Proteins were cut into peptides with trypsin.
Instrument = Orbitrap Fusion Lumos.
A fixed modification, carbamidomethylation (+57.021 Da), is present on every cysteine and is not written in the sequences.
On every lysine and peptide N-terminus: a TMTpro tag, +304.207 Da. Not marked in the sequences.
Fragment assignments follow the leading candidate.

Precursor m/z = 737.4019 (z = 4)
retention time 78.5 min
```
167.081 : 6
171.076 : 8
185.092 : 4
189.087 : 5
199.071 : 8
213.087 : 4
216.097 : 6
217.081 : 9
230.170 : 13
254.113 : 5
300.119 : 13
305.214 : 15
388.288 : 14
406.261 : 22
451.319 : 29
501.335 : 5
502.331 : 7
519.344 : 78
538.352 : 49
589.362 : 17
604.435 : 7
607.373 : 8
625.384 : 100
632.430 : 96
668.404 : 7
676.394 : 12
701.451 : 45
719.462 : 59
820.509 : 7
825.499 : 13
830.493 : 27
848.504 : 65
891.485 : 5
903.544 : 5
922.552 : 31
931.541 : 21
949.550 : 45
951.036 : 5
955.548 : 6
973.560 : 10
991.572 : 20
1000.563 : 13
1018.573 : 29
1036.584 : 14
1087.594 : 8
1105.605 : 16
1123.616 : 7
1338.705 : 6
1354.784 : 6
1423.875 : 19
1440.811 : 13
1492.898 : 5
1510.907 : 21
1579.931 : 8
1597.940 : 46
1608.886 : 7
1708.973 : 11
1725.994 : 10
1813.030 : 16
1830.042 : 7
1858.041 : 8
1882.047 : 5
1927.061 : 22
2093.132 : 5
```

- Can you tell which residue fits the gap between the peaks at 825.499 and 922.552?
  The separation is 97.053, consistent with proline (P) at residue mass 97.053.

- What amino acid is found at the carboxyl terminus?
  Lysine, written K.

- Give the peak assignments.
  625.384 is y3 | 632.430 is b3 | 519.344 is b2 | 848.504 is b5 | 719.462 is b4 | 538.352 is y2 | 1597.940 is y10-98 | 701.451 is b4-18 | 949.550 is b6 | 922.552 is y6 | 451.319 is y1 | 1018.573 is b7-18 | 830.493 is b5-18 | 406.261 is b1 | 1927.061 is b13-98 | 931.541 is b6-18 | 1510.907 is y9-98 | 991.572 is y7-98 | 1423.875 is y8-98 | 1813.030 is y12-98 | 1105.605 is b8-18 | 305.214 is cleaved tag | 1036.584 is b7 | 825.499 is y5 | 1725.994 is y11-98 | 217.081 is internal SE | 607.373 is y3-18 | 1858.041 is b12 | 199.071 is internal SE-18 | 171.076 is internal TS-18 | 1830.042 is a12 | 1123.616 is b8 | 604.435 is a3 | 820.509 is a5 | 1608.886 is y9 | 216.097 is internal SQ | 1338.705 is b10 | 167.081 is internal PS-18 | 189.087 is internal TS | 501.335 is b2-18 | 185.092 is internal PS

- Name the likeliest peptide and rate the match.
  TLLSETSSQSSKS[Phospho]PSLSSK [firm, 98%]

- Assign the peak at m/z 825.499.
  At m/z 825.499: y5, corresponding to the last 5 residues (SLSSK), charge 1+.

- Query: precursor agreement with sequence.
  Against the calculated m/z of 737.4018, the error is +0.2 ppm.

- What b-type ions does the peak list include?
  b1, b2, b3, b4, b5, b6, b7, b8, b10 and b12.